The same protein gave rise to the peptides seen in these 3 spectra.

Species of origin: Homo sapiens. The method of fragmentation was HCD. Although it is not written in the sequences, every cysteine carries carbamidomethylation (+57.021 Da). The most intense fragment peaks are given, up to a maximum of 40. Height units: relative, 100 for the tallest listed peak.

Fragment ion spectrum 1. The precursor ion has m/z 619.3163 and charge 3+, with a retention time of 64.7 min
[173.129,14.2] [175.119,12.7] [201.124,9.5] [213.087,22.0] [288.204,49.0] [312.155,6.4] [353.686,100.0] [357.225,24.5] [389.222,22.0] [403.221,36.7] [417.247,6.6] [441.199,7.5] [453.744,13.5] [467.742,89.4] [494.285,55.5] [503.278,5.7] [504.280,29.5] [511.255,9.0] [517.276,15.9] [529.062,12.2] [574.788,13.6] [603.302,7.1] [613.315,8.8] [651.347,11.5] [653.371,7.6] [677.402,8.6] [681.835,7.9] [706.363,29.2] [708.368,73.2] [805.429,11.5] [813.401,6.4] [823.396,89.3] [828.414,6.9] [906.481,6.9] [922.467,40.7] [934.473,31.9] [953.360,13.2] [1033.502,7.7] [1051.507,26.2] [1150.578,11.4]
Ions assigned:
ion	m/z
y1	175.119
y2	288.204
y3	417.247
y4	504.280
y5	651.347
y6	708.368
y7	823.396
y8	922.467
y9	1051.507
y10	1150.578
y12^2+	681.835
y14^2+	828.414
b2	201.124
b3	357.225
b4	494.285
b6	706.363
b6^2+	353.686
b7	805.429
b7^2+	403.221
b8	934.473
b8^2+	467.742
b9^2+	517.276
b10^2+	574.788
b11^2+	603.302
y9-18	1033.502
a2	173.129
a8	906.481
precursor-18^3+	613.315
int(PD)	213.087
int(PDV)	312.155
int(PDVE)	441.199
What it could be:
1) SIRHPDVEVDGFSELR	very strong

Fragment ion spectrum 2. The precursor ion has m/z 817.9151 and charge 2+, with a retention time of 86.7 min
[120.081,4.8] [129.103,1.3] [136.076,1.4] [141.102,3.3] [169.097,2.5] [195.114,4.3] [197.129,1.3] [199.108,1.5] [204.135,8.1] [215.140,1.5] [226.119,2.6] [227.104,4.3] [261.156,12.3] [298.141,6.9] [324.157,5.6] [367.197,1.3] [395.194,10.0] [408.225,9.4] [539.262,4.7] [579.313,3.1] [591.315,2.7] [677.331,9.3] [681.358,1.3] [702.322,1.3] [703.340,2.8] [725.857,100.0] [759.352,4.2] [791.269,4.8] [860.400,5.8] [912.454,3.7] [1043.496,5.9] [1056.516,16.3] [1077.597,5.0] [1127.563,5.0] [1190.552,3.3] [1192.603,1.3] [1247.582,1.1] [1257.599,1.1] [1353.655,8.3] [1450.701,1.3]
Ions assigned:
ion	m/z
y2	204.135
y3	261.156
y4	408.225
y5	539.262
y6	702.322
y7	759.352
y8	860.400
y10	1056.516
y11	1127.563
y13	1353.655
y13^2+	677.331
y14	1450.701
y14^2+	725.857
b6	579.313
int(AP-28)	141.102
int(AP)	169.097
int(PP)	195.114
int(PV)	197.129
int(PE-28)	199.108
int(PE)	227.104
int(PEA)	298.141
int(PPE)	324.157
int(APPE)	395.194
int(PPEAPV)	591.315
immonium F	120.081
immonium Y	136.076
What it could be:
1) IAPPEAPVTGYMFGKG	very strong

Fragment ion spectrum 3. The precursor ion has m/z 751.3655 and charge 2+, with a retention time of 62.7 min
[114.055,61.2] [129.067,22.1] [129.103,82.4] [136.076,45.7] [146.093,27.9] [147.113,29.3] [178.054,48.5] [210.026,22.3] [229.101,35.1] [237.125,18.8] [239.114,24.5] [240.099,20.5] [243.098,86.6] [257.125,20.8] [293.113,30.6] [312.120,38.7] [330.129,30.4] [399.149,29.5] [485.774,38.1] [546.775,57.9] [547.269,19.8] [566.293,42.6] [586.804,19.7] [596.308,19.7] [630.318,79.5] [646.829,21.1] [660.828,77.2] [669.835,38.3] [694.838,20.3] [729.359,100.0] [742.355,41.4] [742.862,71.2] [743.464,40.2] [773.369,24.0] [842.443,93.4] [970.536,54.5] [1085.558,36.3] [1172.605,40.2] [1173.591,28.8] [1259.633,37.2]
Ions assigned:
ion	m/z
y4	566.293
y5	729.359
y6	842.443
y7	970.536
y7^2+	485.774
y8	1085.558
y9	1172.605
y9^2+	586.804
y10	1259.633
y10^2+	630.318
y11^2+	694.838
b1	114.055
b2	243.098
b3	330.129
b7	773.369
b9^2+	546.775
b10^2+	596.308
b11^2+	660.828
y2-18	293.113
b3-18	312.120
b4-18	399.149
b10-18	1173.591
precursor-18^2+	742.355
precursor-17^2+	742.862
immonium Y	136.076
What it could be:
1) (ac)-AESSDKLYRVEY	very strong

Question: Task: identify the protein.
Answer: Poly [ADP-ribose] polymerase 1 (PARP1, P09874).

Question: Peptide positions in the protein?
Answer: AESSDKLYRVEY (2-13), SIRHPDVEVDGFSELR (63-78), IAPPEAPVTGYMFGKG (879-894).

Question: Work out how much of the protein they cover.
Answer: They cover 44 of 1014 residues (4%).